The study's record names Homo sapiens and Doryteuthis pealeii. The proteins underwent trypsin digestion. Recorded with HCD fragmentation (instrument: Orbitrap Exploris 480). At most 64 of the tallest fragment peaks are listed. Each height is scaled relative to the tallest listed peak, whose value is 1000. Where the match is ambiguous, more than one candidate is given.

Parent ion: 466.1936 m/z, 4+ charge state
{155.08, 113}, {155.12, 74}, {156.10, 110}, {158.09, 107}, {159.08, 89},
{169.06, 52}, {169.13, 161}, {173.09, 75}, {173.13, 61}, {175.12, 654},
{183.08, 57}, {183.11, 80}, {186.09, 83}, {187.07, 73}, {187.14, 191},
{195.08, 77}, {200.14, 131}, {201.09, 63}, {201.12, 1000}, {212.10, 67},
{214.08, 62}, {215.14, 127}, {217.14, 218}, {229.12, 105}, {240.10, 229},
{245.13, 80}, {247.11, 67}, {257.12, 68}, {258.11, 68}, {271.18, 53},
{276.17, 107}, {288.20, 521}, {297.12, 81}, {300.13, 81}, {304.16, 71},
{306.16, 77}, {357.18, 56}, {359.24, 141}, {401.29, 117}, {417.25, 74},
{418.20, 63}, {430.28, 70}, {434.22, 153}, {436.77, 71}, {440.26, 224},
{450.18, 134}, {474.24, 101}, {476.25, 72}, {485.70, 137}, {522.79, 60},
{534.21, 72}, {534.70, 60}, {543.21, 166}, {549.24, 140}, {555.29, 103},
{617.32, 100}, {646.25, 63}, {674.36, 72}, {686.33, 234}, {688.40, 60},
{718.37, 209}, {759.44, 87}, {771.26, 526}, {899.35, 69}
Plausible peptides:
#1 DIQQEYDAKC[Cysteinyl]DQMR [90%]
Precursor mass error: +0.7 ppm | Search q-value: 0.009 | Order taken from the database: D1-I2, Q4-Y6
Ion assignments: 158.09 -> y1-NH3+, 175.12 -> y1+, 201.12 -> a2+, 229.12 -> b2+, 306.16 -> y2+, 357.18 -> b3+, 434.22 -> y3+, 450.18 -> y6++, 485.70 -> y7++, 534.21 -> y8-H2O++, 534.70 -> y8-NH3++, 543.21 -> y8++, 549.24 -> y4+, 771.26 -> y5+, 899.35 -> y6+